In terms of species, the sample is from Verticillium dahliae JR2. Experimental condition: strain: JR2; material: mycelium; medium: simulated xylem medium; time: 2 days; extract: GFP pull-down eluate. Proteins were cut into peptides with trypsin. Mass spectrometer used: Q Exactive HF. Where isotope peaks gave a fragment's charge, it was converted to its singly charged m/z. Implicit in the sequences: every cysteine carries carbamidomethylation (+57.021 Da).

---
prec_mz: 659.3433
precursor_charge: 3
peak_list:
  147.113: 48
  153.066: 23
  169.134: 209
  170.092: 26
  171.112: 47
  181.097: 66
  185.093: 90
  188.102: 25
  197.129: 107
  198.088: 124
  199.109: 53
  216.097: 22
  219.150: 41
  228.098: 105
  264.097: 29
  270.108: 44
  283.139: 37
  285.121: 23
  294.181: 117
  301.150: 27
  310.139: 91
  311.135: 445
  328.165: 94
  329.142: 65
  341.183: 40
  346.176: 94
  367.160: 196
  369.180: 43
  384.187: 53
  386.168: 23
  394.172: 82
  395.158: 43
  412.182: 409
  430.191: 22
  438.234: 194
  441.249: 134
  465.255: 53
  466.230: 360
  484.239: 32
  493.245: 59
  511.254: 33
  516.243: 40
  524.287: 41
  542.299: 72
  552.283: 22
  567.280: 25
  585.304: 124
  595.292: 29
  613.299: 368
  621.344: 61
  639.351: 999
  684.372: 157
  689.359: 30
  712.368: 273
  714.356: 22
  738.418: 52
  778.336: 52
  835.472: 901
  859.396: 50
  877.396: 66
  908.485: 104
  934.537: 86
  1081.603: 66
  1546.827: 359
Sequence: (+42.01)-ANTTPPDGVFVPVPTFFK
How sure: 0.99
Chemical formula: C95H138N20O26; Calculated mass: 1975.0091 Da; Precursor mass error: -0.5 ppm; Matched intensity: 78%; Cleavages seen: 12 of 17; Protein: Uncharacterized protein (BJF96_g7377, A0A2J8D0Q6); Organism: Verticillium dahliae; Observed mass: 1975.008 Da; Residues the ladder does not order: A1-N2, P5-V9
Fragment assignments: 147.113 = y1, 169.134 = internal VP-CO, 171.112 = internal TP-CO, 181.097 = internal TP-H2O, 188.102 = internal NT-CO, 197.129 = internal VP, 198.088 = internal NT-H2O, 199.109 = internal TP, 216.097 = internal NT, 228.098 = b2, 270.108 = internal PDG, 294.181 = y2, 301.150 = a3, 310.139 = internal PPD, 311.135 = b3-H2O, 328.165 = internal PTF-H2O, 329.142 = b3, 346.176 = internal PTF, 367.160 = internal PPDG, 412.182 = b4-H2O, 430.191 = b4, 441.249 = y3, 466.230 = internal PPDGV, 493.245 = internal PTFF, 516.243 = internal PDGVF, 524.287 = y4-H2O, 542.299 = y4, 613.299 = internal PPDGVF, 621.344 = y5-H2O, 639.351 = y5, 738.418 = y6, 778.336 = b8-H2O, 835.472 = y7, 877.396 = b9-H2O, 934.537 = y8, 1081.603 = y9, 1546.827 = y14